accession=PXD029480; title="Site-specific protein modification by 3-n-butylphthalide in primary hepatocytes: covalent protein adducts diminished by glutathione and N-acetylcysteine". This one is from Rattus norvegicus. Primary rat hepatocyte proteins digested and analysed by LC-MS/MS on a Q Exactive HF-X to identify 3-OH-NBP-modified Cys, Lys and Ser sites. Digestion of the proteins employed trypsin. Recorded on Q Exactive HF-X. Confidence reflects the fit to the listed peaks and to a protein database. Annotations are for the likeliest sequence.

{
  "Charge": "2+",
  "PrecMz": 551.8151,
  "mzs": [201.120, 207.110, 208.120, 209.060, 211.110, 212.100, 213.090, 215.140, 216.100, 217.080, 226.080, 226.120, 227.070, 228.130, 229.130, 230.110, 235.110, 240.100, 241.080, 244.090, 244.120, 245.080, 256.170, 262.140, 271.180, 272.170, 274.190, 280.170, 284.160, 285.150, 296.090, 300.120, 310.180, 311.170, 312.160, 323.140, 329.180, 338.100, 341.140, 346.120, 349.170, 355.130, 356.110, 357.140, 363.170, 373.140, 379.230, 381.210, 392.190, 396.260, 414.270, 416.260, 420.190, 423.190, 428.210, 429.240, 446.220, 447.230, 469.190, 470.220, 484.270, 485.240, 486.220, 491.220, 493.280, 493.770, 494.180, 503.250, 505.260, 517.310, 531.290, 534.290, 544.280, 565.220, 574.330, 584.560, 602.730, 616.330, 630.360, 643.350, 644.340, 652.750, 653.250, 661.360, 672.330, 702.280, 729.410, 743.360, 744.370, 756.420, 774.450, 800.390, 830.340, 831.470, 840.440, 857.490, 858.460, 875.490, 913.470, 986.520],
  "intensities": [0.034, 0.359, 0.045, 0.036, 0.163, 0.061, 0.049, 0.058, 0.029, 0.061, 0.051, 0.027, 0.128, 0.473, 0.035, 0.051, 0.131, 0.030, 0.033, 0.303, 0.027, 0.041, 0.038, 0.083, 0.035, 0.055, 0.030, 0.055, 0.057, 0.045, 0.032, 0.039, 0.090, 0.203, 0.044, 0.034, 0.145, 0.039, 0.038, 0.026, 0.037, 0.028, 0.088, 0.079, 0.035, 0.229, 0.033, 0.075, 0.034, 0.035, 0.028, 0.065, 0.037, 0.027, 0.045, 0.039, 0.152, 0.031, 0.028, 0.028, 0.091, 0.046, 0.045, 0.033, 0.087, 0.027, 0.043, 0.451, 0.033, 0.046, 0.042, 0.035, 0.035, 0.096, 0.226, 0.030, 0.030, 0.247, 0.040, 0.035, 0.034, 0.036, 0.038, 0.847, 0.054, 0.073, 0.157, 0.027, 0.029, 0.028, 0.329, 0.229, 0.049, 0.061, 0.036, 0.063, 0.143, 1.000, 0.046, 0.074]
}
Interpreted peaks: y4 416.260, y5 517.310, y6 574.330, y7 661.360, y8 774.450, y9 875.490, b2 228.130, b3 329.180, y2-NH3 271.180, y7-H2O 643.350, y7-NH3 644.340, y9-H2O 857.490, y9-NH3 858.460, y9-H2O++ 429.240, y10-NH3 986.520, y10-H2O++ 493.280, y10-NH3++ 493.770, b2-NH3 211.110, b3-H2O 311.170, b3-NH3 312.160, internal TI 215.140
Top hit: VQTISGTGALR
Chance of being right: 0.99
Close rivals: nothing close
Calculated mass: 1101.6142 Da | Precursor mass error: +1.3 ppm | Bonds covered: 6 of 10 | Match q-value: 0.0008 | Measured neutral mass: 1101.616 Da | Specificity: one end was not made by the enzyme